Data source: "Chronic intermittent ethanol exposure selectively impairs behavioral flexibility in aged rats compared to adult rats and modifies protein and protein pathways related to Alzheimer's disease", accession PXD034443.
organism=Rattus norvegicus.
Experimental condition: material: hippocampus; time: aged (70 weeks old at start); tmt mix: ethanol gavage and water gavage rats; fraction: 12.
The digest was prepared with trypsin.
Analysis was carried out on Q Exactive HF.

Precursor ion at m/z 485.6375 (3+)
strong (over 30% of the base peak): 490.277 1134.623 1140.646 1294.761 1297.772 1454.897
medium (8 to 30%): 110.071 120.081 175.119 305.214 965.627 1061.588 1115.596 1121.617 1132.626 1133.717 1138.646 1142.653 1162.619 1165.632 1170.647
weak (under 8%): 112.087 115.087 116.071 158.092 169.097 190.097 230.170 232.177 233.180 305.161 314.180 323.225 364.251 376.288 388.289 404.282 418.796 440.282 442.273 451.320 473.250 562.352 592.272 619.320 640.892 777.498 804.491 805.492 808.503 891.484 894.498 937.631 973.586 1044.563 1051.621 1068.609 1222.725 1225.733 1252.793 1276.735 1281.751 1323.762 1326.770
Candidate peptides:
  [TMTpro]-VK[TMTpro]EPAFR | 0.99
PTMs: a TMTpro tag on the N-terminus and a TMTpro tag on K2
Chemical formula: C55[13C]14H113N13[15N]4O16
Calculated monoisotopic mass: 1453.8902 Da
Residues whose order the peaks leave open: P4-A5
Annotated peaks:
175.119  y1
490.277  y4
619.320  y5
1051.621  y6
404.282  b1
418.796  b2++
965.627  b3
1133.717  b5
640.892  b6++
158.092  y1-NH3
305.161  y2-NH3
473.250  y4-NH3
376.288  a1
937.631  a3
1454.897  parent
112.087  immonium R-NH3
120.081  immonium F
305.214  cleaved tag